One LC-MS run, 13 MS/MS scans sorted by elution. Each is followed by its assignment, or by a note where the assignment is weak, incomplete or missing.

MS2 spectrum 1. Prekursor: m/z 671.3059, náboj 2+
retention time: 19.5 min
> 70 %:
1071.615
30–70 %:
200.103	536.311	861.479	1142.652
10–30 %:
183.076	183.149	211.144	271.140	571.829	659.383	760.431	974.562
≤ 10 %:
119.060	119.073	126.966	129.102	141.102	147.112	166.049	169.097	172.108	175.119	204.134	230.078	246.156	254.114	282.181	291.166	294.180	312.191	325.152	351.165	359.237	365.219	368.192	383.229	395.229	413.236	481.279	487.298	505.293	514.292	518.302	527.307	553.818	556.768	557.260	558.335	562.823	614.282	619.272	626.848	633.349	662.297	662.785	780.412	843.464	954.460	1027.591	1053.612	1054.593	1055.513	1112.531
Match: NDGTC[+71.0371]FRWSGK (confidence 40%)
Neutral mass: 1340.597 Da
Peak assignments:
129.102	y1-18
147.112	y1
204.134	y2
230.078	b2
291.166	y3
556.768	y9(2+)
614.282	y10(2+)
633.349	y5
662.297	precursor-18(2+)
662.785	precursor-17(2+)
780.412	y6
954.460	y7
1055.513	y8
1112.531	y9

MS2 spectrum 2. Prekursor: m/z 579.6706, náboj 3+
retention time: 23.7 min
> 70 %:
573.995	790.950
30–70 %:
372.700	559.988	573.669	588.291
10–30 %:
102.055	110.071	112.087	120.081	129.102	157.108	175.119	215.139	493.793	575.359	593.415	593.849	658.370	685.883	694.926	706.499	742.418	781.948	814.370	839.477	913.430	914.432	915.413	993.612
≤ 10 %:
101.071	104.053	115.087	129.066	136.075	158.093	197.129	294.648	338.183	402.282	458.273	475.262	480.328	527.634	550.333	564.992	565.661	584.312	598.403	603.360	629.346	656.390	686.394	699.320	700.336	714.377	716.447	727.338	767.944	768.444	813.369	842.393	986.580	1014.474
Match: RPLLLLTADRPAAC[+71.0371]R (confidence 70%)
Neutral mass: 1735.990 Da
Peak assignments:
112.087	R-17 immonium
157.108	y1-18
158.093	y1-17
175.119	y1
197.129	int. LT-18
215.139	int. LT
294.648	y5(2+)
372.700	y6(2+)
480.328	b4
527.634	y14(3+)
573.669	precursor-18(3+)
573.995	precursor-17(3+)
575.359	b10(2+)
588.291	y5
593.415	b5
629.346	y11(2+)
685.883	y12(2+)
694.926	b13(2+)
706.499	b6
742.418	y13(2+)
781.948	b14(2+)
790.950	y14(2+)
842.393	y7-17
913.430	y8-17
993.612	b9
1014.474	y9-17

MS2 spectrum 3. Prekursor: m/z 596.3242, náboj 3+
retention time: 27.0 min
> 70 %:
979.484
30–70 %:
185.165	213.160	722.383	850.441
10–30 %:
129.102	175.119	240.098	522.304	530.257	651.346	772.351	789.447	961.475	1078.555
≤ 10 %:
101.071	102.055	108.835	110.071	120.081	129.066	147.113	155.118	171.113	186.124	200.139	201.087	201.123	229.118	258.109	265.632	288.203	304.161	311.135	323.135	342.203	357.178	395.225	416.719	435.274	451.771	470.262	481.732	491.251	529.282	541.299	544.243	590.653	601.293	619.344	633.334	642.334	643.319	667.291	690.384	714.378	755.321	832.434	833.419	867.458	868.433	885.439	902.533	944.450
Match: unassigned
Neutral mass: 1785.951 Da

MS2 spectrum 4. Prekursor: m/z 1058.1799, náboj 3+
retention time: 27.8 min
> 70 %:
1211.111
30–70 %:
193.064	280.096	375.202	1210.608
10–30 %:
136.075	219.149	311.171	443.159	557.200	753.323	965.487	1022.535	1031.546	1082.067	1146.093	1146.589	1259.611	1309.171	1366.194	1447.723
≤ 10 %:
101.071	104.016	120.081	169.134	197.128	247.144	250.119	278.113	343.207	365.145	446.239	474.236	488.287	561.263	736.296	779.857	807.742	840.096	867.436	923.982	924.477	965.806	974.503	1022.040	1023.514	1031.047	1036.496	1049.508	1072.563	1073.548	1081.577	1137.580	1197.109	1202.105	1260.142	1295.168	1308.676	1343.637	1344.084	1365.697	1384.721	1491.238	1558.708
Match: FVQITSGGLKESHPHDITITEEPVNYSC[+71.0371] (confidence 90%)
Mods: propionamide on C28; Precursor error: -0.1 ppm; Matched intensity: 77%; Organism: Akkermansia muciniphila; Neutral mass: 3171.518 Da
Peak assignments:
101.071	Q immonium
120.081	F immonium
136.075	Y immonium
169.134	int. PV-28
193.064	y1
197.128	int. PV
219.149	a2
247.144	b2
250.119	int. NY-28
278.113	int. NY
280.096	y2
311.171	int. PVN
365.145	int. NYS
375.202	b3
443.159	y3
474.236	int. PVNY
488.287	b4
557.200	y4
561.263	int. PVNYS
736.296	y6-17
753.323	y6
867.436	b16(2+)
923.982	b17(2+)
924.477	b17(2+) iso1
965.487	b18-18(2+)
974.503	b18(2+)
1022.040	b19-18(2+)
1022.535	b19-17(2+)
1031.047	b19(2+)
1031.546	b19(2+) iso1
1072.563	b20-18(2+)
1081.577	b20(2+)
1137.580	b21-17(2+)
1146.093	b21(2+)
1146.589	b21(2+) iso1
1202.105	b22-17(2+)
1210.608	b22(2+)
1211.111	b22(2+) iso1
1308.676	b24(2+)
1365.697	b25(2+)
1384.721	b13

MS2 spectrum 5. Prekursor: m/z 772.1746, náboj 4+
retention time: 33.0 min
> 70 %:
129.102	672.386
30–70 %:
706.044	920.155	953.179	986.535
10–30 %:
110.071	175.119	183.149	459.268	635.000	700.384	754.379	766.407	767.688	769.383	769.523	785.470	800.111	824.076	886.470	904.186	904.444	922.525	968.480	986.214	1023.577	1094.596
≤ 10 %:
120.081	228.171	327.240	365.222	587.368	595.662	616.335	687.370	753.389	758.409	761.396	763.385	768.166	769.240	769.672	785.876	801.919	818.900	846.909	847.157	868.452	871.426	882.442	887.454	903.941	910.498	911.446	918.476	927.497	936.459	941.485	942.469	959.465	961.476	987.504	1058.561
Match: KVVTGSDIPRPDLFISAGHATHIPLICAR picked at isotope +1 (confidence 90%)
Mods: none; Matched intensity: 36%; Organism: Akkermansia muciniphila; Neutral mass: 3084.669 Da (M+1 peak)
Peak assignments:
110.071	H immonium
120.081	F immonium
175.119	y1
228.171	b2
327.240	b3
616.335	y11(2+)
672.386	y6
687.370	b7
785.470	y7
800.111	y22(3+)
886.470	y25(3+)
910.498	y17(2+)
920.155	y26(3+)
922.525	y8
927.497	b18(2+)
953.179	y27(3+)
986.214	y28(3+)
1023.577	y9

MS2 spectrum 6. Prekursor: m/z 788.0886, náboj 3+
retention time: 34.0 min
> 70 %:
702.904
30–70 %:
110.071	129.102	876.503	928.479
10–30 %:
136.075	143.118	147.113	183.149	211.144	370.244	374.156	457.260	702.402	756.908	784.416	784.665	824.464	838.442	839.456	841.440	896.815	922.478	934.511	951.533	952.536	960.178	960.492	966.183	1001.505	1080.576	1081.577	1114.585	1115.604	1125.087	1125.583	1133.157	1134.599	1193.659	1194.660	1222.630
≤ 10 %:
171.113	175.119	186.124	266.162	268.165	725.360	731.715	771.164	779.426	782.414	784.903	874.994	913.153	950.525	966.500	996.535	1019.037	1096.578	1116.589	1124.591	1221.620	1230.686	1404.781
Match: GRELPGDLYLIEEPSIGLHPR picked at isotope +1 (confidence 90%)
Mods: none; Matched intensity: 18%; Organism: Akkermansia muciniphila; Neutral mass: 2361.244 Da (M+1 peak)
Peak assignments:
110.071	H immonium
136.075	Y immonium
175.119	y1
725.360	b7
838.442	b8
876.503	y8
1001.505	b9
1096.578	b10-18
1114.585	b10
1116.589	y10-18
1134.599	y10

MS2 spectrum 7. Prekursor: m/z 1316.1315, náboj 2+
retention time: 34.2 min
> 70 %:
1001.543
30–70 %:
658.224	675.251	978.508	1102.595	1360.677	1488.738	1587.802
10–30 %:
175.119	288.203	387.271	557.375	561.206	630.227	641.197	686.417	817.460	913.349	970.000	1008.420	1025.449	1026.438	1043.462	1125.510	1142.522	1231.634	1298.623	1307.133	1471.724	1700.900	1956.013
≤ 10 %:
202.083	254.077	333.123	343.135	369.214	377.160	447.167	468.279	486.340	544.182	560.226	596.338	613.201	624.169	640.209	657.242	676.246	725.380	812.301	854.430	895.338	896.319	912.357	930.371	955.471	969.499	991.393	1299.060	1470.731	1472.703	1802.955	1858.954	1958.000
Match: NSMNNNPGTIVQEETPSMEAVVIR picked at isotope +1 (confidence 99%)
Mods: none; Matched intensity: 80%; Organism: Akkermansia muciniphila; Neutral mass: 2630.248 Da (M+1 peak)
Peak assignments:
175.119	y1
202.083	b2
288.203	y2
333.123	b3
343.135	int. NNN
369.214	int. PGTI
387.271	y3
447.167	b4
468.279	int. PGTIV
486.340	y4
544.182	b5-17
557.375	y5
561.206	b5
596.338	int. PGTIVQ
657.242	b6-18
658.224	b6-17
675.251	b6
686.417	y6
812.301	b8-17
817.460	y7
912.357	b9-18
913.349	b9-17
930.371	b9
969.499	y18-18(2+)
970.000	y18-17(2+)
978.508	y18(2+)
1001.543	y9
1025.449	b10-18
1026.438	b10-17
1043.462	b10
1102.595	y10
1125.510	b11-17
1142.522	b11
1231.634	y11
1360.677	y12
1470.731	y13-18
1471.724	y13-18 iso1
1488.738	y13
1587.802	y14
1700.900	y15
1858.954	y17
1956.013	y18

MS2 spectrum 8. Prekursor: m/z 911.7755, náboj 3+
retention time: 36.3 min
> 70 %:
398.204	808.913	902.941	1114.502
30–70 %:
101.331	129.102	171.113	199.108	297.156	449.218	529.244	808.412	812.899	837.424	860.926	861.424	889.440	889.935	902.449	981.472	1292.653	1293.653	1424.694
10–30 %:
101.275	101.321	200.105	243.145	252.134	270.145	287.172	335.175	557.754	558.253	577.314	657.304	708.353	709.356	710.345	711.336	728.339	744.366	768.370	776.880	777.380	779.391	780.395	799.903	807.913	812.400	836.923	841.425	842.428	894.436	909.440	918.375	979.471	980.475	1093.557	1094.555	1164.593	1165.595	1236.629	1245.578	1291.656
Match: LAEELKNISFGTPSMPVYCNYEAR picked at isotope +1 (confidence 45%)
Neutral mass: 2732.305 Da (M+1 peak)
Peak assignments:
557.754	y9(2+)
558.253	y9(2+) iso1
918.375	y7
1114.502	y9

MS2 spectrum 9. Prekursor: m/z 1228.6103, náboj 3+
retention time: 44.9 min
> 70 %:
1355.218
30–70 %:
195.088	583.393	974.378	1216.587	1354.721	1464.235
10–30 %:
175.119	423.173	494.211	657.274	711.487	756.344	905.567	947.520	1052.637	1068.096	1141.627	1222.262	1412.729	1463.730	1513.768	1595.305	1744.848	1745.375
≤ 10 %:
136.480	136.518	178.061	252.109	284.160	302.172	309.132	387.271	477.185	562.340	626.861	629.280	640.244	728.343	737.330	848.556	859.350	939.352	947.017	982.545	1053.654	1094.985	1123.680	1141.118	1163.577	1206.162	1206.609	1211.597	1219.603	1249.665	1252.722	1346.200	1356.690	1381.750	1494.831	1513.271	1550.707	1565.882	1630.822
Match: GHGGNAYVCDPNSEFGLAAQ[+0.9840]QALEEAFGHKPVLVR picked at isotope +1 (confidence 30%); GHGGNAYVCDPN[+0.9840]SEFGLAAQQALEEAFGHKPVLVR picked at isotope +1 (confidence 30%); GHGGNAYVCDPNSEFGLAAQQ[+0.9840]ALEEAFGHKPVLVR picked at isotope +1 (confidence 25%)
Organism: Akkermansia muciniphila; Neutral mass: 3682.809 Da (M+1 peak)
Peak assignments under the best match:
175.119	y1
195.088	b2
252.109	b3
309.132	b4
387.271	y3
423.173	b5
477.185	b6-17
494.211	b6
562.340	y10(2+)
583.393	y5
626.861	y11(2+)
629.280	a7
640.244	b7-17
657.274	b7
711.487	y6
728.343	a8
756.344	b8
848.556	y7
859.350	b9
905.567	y8
947.520	y17(2+)
974.378	b10
1052.637	y9
1068.096	y20(2+)
1094.985	b22(2+)
1123.680	y10
1141.627	y21(2+)
1163.577	y33(3+)
1206.162	y22(2+)
1222.262	precursor-18(3+)
1249.665	y23(2+)
1252.722	y11
1346.200	y25-18(2+)
1355.218	y25(2+)
1381.750	y12
1412.729	y26(2+)
1464.235	y27(2+)
1494.831	y13
1513.768	y28(2+)
1550.707	b30(2+)
1565.882	y14
1595.305	y29(2+)
1630.822	y30(2+)
1744.848	y33(2+)

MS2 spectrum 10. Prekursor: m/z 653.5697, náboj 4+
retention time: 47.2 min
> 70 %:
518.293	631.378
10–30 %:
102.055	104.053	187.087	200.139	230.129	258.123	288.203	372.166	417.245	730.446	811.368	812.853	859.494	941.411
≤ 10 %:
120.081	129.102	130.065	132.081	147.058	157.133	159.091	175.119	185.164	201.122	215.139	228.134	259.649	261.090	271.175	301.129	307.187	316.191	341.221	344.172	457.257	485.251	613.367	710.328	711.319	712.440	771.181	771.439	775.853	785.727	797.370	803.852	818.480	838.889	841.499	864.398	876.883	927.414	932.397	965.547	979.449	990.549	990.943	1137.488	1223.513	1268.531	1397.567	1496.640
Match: AWNLC[+71.0371]DEKKFDEAMEVLTELR (confidence 65%)
Neutral mass: 2610.250 Da
Peak assignments:
102.055	E immonium
104.053	M immonium
120.081	F immonium
159.091	W immonium
175.119	y1
200.139	int. NL-28
215.139	int. LT
228.134	int. NL
230.129	a2
258.123	b2
259.649	y4(2+)
261.090	int. ME
271.175	y2-17
288.203	y2
301.129	int. WN
307.187	y5-18(2+)
316.191	y5(2+)
344.172	a3
372.166	b3
417.245	y3
457.257	a4
485.251	b4
518.293	y4
613.367	y5-18
631.378	y5
712.440	y6-18
730.446	y6
775.853	b12(2+)
811.368	b13(2+)
859.494	y7
876.883	b14(2+)
932.397	b15-18(2+)
941.411	b15(2+)
990.943	b16(2+)

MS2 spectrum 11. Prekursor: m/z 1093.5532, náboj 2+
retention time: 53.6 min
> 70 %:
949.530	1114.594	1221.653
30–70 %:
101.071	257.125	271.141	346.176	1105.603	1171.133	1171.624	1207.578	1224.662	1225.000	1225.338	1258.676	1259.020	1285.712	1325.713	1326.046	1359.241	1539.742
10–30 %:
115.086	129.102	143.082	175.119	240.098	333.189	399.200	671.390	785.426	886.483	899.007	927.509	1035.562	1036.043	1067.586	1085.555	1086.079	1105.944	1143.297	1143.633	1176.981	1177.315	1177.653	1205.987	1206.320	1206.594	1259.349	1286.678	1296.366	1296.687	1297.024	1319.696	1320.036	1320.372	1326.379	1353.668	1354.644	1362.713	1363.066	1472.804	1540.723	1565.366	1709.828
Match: YTVIGLGQFGQELCTELSAR picked at isotope +1 (confidence 45%); EIGGIEHSTFLWVRGEEAR (confidence 5%)
The evidence is split between these peptides.
Neutral mass: 2185.092 Da (M+1 peak)
Peak assignments under the best match:
101.071	Q immonium
175.119	y1
333.189	y3
346.176	b3-18
1206.594	y11
1353.668	y12

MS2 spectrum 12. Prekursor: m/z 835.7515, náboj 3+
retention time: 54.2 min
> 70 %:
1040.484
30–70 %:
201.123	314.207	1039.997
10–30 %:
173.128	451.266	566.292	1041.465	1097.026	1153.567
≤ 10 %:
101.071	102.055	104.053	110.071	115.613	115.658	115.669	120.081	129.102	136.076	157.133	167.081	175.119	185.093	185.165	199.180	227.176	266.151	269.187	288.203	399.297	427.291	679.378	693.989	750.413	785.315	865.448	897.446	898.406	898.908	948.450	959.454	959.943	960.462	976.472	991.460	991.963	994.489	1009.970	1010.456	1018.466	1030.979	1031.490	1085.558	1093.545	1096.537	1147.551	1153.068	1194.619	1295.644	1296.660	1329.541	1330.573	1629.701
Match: SIIIPSVSFEDTTVEDAIDYLR with a sodium ion in place of a proton (+21.982 Da); the site is not settled (confidence 90%)
Organism: Akkermansia muciniphila; Neutral mass: 2504.233 Da
Peak assignments:
102.055	E immonium
120.081	F immonium
136.076	Y immonium
167.081	int. PS-18
173.128	a2
175.119	y1
185.093	int. PS
199.180	int. II-28
201.123	b2
227.176	int. II
288.203	y2
314.207	b3
399.297	a4
427.291	b4
451.266	y3
566.292	y4
679.378	y5
750.413	y6
865.448	y7
898.406	y15(2+)
898.908	y15(2+) iso1
976.472	y8-18
991.460	y17(2+)
994.489	y8
1030.979	y18-18(2+)
1039.997	y18(2+)
1093.545	y9
1096.537	y19(2+)
1153.068	y20(2+)
1194.619	y10
1295.644	y11

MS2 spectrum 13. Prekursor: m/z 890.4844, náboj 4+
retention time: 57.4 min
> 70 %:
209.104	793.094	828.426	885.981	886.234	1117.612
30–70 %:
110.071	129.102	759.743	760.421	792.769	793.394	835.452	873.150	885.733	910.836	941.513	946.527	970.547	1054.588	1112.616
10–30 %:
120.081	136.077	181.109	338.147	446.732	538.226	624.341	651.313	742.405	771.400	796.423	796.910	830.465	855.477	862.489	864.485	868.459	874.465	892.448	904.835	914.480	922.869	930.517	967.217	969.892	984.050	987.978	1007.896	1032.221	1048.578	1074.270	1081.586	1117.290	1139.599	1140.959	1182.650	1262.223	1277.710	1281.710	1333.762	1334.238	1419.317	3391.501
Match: HAEEALAAVLESIKEGVQESGKVQIIGFGTFATK picked at isotope +1 (confidence 99%)
Mods: none; Matched intensity: 60%; Organism: Akkermansia muciniphila; Neutral mass: 3557.908 Da (M+1 peak)
Peak assignments:
110.071	H immonium
120.081	F immonium
129.102	y1-18
181.109	a2
209.104	b2
338.147	b3
446.732	b9(2+)
538.226	b5
624.341	y6
651.313	b6
759.743	b22(3+)
771.400	y7
793.394	b8
796.423	b15(2+)
828.426	y8
835.452	b24(3+)
874.465	b17(2+)
885.733	precursor-18(4+)
885.981	precursor-17(4+)
886.234	precursor-17(4+) iso1
892.448	b9
910.836	b26(3+)
941.513	y9
946.527	y18-18(2+)
984.050	y19(2+)
1054.588	y10
1074.270	y31(3+)
1112.616	y21(2+)
1117.290	y32(3+)
1140.959	y33(3+)
1182.650	y11
1281.710	y12

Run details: Biological source: Akkermansia muciniphila ATCC BAA-835. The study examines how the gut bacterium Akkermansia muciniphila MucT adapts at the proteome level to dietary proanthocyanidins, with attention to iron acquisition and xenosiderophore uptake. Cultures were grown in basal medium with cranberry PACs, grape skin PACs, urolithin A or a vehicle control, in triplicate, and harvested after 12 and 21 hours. Recorded for this sample: strain: MucT (ATCC BAA-835); material: cells; medium: basal medium; treatment: vehicle control; time: 21 h. The peptides come from proteins digested with trypsin. The measurements used Orbitrap Exploris 480 as the mass spectrometer and HCD for fragmentation.